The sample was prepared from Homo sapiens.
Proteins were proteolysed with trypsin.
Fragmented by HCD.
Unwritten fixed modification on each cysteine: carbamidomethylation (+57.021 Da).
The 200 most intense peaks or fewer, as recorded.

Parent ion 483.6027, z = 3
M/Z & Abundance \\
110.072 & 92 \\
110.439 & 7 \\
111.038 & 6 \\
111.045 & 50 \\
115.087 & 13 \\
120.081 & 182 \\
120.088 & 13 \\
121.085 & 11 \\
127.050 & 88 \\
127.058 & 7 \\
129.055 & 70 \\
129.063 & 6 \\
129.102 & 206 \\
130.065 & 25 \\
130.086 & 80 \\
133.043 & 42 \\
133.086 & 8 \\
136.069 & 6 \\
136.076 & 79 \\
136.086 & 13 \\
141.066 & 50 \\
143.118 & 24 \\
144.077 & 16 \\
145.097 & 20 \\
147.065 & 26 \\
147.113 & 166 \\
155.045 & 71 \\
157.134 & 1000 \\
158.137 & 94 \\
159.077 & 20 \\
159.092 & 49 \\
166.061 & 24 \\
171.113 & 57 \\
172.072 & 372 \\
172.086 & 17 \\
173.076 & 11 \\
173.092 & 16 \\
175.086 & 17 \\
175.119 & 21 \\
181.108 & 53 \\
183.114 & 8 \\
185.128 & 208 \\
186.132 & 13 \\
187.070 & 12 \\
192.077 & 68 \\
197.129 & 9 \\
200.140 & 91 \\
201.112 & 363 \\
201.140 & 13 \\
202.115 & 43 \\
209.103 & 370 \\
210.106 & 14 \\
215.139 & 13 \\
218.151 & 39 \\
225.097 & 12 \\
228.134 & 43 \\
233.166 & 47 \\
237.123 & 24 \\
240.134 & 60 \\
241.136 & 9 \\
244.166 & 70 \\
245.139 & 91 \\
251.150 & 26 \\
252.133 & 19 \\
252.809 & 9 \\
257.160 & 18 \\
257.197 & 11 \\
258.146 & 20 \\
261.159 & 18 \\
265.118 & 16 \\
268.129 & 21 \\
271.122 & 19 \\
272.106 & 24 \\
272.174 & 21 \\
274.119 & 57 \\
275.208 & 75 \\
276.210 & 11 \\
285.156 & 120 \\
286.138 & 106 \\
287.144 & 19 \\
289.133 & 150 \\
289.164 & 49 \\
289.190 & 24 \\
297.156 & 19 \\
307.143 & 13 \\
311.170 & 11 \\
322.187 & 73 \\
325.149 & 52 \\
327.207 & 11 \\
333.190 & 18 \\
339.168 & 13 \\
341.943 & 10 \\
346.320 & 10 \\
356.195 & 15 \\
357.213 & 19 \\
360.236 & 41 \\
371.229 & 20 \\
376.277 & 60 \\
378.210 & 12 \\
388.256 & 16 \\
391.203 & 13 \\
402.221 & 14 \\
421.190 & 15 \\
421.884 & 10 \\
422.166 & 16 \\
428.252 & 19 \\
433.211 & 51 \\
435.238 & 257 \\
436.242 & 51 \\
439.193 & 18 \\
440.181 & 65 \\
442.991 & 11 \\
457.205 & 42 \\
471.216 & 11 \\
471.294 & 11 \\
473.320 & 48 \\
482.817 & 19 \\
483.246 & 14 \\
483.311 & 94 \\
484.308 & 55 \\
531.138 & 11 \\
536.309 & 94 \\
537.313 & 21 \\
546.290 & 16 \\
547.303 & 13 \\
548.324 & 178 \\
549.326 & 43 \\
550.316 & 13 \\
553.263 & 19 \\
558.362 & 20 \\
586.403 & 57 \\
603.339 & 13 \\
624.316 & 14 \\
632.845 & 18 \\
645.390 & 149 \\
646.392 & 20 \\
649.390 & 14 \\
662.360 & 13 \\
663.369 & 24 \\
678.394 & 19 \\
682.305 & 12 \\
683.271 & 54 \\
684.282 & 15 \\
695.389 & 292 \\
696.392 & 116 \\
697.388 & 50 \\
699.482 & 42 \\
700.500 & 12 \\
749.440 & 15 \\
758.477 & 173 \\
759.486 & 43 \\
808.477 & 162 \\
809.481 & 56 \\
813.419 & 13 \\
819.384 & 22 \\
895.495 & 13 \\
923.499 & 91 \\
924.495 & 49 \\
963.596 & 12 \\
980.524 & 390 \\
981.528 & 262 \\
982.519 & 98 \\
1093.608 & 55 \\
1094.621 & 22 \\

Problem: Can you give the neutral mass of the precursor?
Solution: The m/z less the proton mass (1.00728), all multiplied by 3, is 1447.786 Da.

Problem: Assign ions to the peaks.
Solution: y1 147.113, y2 275.208, y3 435.238, y4 548.324, y5 695.389, y6 808.477, y7 923.499, y8 980.524, y9 1093.608, y9^2+ 547.303, y11^2+ 632.845, b2 185.128, b4 356.195, y1-H2O 129.102, y1-NH3 130.086, y2-H2O 257.197, b4-NH3 339.168, a2 157.134, int. LGN 285.156, int. LGD 286.138, int. FIC 421.190, int. GDIF 433.211, imm. F 120.081, imm. C(cam) 133.043, imm. F isotope 121.085, a2 isotope 158.137, b2 isotope 186.132, y2 isotope 276.210, int. LGD isotope 287.144, y3 isotope 436.242, y4 isotope 549.326, y5 isotope 696.392, y6 isotope 809.481, y7 isotope 924.495, y8 isotope 981.528

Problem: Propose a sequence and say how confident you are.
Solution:
- ALGNLGDIFICKK (high)

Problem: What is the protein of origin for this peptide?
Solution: Tetratricopeptide repeat protein 28 (TTC28, Q96AY4), residues 716 to 728.

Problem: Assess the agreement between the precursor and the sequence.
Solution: Taking 483.6025 as the calculated m/z, the error equals +0.4 ppm.